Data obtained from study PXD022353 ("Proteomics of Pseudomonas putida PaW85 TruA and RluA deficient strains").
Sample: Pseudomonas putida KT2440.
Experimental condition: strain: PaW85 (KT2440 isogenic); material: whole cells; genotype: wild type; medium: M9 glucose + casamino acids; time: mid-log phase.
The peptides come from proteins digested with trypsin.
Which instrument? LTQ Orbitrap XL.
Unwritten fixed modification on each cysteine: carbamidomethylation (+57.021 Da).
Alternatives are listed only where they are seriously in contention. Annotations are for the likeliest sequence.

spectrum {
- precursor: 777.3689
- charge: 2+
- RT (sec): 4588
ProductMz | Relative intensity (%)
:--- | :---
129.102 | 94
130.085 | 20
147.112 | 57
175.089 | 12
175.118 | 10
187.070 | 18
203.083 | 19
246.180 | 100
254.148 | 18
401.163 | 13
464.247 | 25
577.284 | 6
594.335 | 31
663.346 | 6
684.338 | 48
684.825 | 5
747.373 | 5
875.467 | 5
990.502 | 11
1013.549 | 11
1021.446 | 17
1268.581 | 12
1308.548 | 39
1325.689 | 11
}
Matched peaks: 129.10 (y1-H2O); 130.09 (y1-NH3); 147.11 (y1); 187.07 (b2); 246.18 (y2); 401.16 (b4); 577.28 (y10^2); 684.34 (y12^2); 747.37 (y7); 875.47 (y8); 990.50 (y9); 1021.45 (b9); 1268.58 (y11); 1308.55 (b12)
Rank 1: ADVDYDKDVATDVK - confident, 99%
Formula: C66H104N16O27
Error: -1.6 ppm
Bond coverage: 9 of 13
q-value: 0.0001
Source protein: Enoyl-[acyl-carrier-protein] reductase [NADH] (fabV, Q88E33)
Position in protein: 384-397
Taxon: Pseudomonas putida
Stretches of unproven order: A1-D2, D8-V9, A10-D12